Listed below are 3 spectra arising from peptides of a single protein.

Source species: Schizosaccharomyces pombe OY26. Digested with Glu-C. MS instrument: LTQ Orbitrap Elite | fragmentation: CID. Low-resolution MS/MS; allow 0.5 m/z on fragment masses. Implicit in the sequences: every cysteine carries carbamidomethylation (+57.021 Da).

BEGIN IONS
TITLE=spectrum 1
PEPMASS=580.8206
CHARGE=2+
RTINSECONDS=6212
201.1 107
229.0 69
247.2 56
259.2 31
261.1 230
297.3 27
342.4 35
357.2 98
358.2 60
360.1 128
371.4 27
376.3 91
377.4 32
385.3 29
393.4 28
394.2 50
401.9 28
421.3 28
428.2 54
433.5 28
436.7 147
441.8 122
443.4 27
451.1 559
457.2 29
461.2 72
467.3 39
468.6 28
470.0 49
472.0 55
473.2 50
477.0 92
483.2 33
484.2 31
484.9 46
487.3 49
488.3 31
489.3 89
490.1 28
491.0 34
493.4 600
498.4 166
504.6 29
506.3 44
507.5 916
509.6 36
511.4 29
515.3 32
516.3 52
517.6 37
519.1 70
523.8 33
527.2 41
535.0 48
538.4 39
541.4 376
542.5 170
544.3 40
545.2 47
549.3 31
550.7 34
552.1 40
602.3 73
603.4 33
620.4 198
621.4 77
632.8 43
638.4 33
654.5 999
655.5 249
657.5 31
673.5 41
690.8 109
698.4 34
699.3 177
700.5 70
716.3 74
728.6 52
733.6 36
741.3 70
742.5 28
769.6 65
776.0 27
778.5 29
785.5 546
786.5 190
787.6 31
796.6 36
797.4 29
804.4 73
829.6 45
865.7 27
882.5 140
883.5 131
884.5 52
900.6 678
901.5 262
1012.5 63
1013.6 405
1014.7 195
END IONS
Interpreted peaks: 261.1 (y(2)), 376.3 (y(3)), 620.4 (y(5)), 804.4 (y(7)), 201.1 (b(2)), 357.2 (b(3)), 541.4 (b(5)), 654.5 (b(6)), 785.5 (b(7)), 900.6 (b(8)), 451.1 (b(8)++), 1013.6 (b(9)), 507.5 (b(9)++), 489.3 (y(4)-H2O), 602.3 (y(5)-H2O), 882.5 (b(8)-H2O), 377.4 (y(3) 13C), 490.1 (y(4)-H2O 13C), 542.5 (b(5) 13C), 603.4 (y(5)-H2O 13C), 621.4 (y(5) 13C), 655.5 (b(6) 13C), 786.5 (b(7) 13C), 901.5 (b(8) 13C), 1014.7 (b(9) 13C)
Candidate: SLRALIMDLE - 99%

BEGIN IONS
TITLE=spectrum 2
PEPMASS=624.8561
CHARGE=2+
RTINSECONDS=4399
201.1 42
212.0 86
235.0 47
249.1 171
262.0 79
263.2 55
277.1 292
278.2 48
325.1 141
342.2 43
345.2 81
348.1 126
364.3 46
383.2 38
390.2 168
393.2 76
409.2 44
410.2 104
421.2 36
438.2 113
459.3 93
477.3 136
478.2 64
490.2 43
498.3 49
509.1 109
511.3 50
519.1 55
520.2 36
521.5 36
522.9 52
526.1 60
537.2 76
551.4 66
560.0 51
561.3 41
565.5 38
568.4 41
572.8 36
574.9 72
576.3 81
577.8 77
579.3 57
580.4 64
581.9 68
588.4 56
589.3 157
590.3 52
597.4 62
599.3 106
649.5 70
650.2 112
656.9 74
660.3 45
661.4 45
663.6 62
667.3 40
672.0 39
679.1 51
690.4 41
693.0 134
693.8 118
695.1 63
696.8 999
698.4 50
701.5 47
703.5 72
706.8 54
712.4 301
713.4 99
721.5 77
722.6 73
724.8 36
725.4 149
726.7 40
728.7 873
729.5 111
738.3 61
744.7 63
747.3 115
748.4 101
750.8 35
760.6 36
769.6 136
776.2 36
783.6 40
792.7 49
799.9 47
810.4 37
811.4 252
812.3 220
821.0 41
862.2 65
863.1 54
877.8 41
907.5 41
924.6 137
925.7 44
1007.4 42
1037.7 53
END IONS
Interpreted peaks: 342.2 (y(3)), 498.3 (y(4)), 599.3 (y(5)), 712.4 (y(6)), 811.4 (y(7)), 924.6 (y(8)), 1037.7 (y(9)), 576.3 (y(10)++), 212.0 (b(2)), 325.1 (b(3)), 438.2 (b(4)), 537.2 (b(5)), 907.5 (b(8)), 421.2 (b(4)-NH3), 410.2 (a(4)), 713.4 (y(6) 13C), 925.7 (y(8) 13C)
Candidate: PNLLVLTRHGE - 99%

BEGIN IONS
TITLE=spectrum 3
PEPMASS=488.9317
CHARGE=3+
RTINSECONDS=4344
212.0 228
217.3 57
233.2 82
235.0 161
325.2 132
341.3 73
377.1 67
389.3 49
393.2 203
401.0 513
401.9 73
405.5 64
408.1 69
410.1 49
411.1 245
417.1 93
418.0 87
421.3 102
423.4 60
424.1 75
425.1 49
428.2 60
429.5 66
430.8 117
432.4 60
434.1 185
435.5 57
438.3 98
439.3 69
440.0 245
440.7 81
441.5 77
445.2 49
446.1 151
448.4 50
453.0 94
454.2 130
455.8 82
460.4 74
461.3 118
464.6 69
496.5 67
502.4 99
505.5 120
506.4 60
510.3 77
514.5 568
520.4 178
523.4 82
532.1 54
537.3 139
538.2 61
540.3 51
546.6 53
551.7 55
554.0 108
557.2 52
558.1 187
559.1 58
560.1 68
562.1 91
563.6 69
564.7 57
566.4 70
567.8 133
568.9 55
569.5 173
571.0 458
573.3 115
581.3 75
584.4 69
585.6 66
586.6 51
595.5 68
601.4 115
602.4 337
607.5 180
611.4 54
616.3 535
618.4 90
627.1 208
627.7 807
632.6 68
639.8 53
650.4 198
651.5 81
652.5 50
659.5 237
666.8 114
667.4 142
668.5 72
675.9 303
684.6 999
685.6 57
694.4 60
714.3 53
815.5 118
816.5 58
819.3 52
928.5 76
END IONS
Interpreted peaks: 235.0 (y(2)), 558.1 (y(5)), 714.3 (y(6)), 408.1 (y(7)++), 514.5 (y(9)++), 571.0 (y(10)++), 627.7 (y(11)++), 684.6 (y(12)++), 212.0 (b(2)), 325.2 (b(3)), 438.3 (b(4)), 537.3 (b(5)), 454.2 (b(8)++), 616.3 (b(11)++), 659.5 (b(12)++), 650.4 (b(6) or b(12)-H2O++), 538.2 (b(5) 13C), 559.1 (y(5) 13C)
Candidate: PNLLVLTRHGESE - 99%

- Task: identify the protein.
  Phosphoglycerate mutase (gpm1, P36623).

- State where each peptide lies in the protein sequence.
  PNLLVLTRHGE (7-17), PNLLVLTRHGESE (7-19), SLRALIMDLE (166-175).

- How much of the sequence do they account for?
  Residue count: 23 covered of 211 total (11%).